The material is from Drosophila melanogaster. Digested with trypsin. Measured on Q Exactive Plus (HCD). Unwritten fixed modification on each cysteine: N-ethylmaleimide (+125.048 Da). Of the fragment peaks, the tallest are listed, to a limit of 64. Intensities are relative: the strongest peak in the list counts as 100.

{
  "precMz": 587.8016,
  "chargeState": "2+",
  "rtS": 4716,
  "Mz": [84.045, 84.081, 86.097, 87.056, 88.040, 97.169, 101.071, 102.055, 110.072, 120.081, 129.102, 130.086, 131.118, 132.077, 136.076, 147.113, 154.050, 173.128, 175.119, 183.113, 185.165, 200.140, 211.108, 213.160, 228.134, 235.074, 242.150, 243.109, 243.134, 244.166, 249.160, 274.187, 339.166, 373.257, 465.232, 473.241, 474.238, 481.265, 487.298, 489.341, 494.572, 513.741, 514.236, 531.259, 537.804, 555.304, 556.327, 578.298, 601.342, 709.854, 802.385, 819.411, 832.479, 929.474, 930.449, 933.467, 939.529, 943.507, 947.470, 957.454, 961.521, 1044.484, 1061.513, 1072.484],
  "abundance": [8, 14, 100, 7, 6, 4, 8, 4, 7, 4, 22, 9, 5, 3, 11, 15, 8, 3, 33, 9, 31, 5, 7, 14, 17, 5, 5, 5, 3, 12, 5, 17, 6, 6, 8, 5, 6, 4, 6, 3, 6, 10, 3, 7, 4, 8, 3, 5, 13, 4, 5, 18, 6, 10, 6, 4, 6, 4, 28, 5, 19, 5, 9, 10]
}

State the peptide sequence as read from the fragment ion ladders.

The neutral mass of the precursor (m/z 587.8016, 2+) is 1173.589 Da.

The y series is read from the C-terminus and starts from water plus a proton (19.018):
y1 175.119: +156.101 = R
y2 274.187: +99.068 = V
y3 373.257: +99.070 = V
y4 487.298: +114.041 = N
y5 601.342: +114.044 = N
y 819.411: +218.069 = a gap, perhaps A + M(+15.99), or M + S
y 947.470: +128.059 = Q
y 1061.513: +114.043 = N
What remains between the final y ion and the whole peptide (MH+)? 113.08 = L/I

What the steps support is LNQ[218.069 Da]NNVVR; they leave the rest open. L stands for leucine or isoleucine, which have the same mass.

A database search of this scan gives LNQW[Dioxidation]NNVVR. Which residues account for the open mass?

218.069 Da is W[Dioxidation], whose residues add up to 218.069.
Total: 1173.589 Da calculated, 1173.589 Da from the precursor.

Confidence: 0.90
Fragment matches: immonium L/I 86.10; y1 175.12; y7 947.47; y6 819.41; b2 228.13; y2 274.19; y5 601.34; y8 1061.51; immonium Q 101.07; immonium Q-NH3 84.05; y8²⁺ 531.26; b2-NH3 211.11; immonium N 87.06; y4 487.30; y3 373.26; y7-NH3 930.45; y7²⁺ 474.24; b3-NH3 339.17; a2 200.14; y8-NH3 1044.48; internal NQ 243.11; y6-NH3 802.39